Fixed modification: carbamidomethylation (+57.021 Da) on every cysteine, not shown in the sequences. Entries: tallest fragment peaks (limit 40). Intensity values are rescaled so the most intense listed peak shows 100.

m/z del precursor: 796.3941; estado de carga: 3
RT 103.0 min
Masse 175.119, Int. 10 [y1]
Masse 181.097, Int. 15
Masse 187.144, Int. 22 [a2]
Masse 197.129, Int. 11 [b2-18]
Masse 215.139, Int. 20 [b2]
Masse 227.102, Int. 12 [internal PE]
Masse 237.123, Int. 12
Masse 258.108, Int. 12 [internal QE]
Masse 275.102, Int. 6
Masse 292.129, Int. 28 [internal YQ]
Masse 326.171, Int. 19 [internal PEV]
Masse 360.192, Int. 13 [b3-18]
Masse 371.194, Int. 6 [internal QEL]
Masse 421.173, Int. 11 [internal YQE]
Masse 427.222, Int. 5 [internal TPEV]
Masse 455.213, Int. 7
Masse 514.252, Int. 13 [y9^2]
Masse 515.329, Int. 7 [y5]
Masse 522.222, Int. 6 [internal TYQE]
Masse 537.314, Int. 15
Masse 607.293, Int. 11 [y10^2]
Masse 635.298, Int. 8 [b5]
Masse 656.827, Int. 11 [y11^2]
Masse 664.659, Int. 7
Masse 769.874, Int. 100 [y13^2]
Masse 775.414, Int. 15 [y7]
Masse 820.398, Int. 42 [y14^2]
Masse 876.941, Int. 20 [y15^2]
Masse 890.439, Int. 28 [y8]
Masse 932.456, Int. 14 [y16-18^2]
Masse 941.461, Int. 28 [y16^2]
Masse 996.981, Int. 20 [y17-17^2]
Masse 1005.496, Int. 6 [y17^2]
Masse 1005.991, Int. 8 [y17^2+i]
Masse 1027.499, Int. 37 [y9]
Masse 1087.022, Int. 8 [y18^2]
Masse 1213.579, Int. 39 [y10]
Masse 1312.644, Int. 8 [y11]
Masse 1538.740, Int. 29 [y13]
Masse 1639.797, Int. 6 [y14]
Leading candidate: LTYQELTPEVWHDMEAAVVR (near certain)
Modifications: none | Molecular formula: C107H163N27O33S | Calculated mass: 2386.1627 Da | Share of listed intensity explained: 91% | Cleavages seen: 13 of 19 | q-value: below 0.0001 | From protein: histidine kinase (F7D13_07275, A0ABX6EKB4) | Residues: 175-194

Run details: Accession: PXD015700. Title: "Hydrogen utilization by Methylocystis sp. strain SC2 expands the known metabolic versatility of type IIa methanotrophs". The sample under study is from Methylocystis hydrogenophila. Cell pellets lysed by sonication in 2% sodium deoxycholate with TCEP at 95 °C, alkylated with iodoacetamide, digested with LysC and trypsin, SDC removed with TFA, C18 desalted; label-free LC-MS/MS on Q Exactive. Sample details: strain: SC2; material: cells. The protease used was trypsin. The instrument in this experiment was Q Exactive.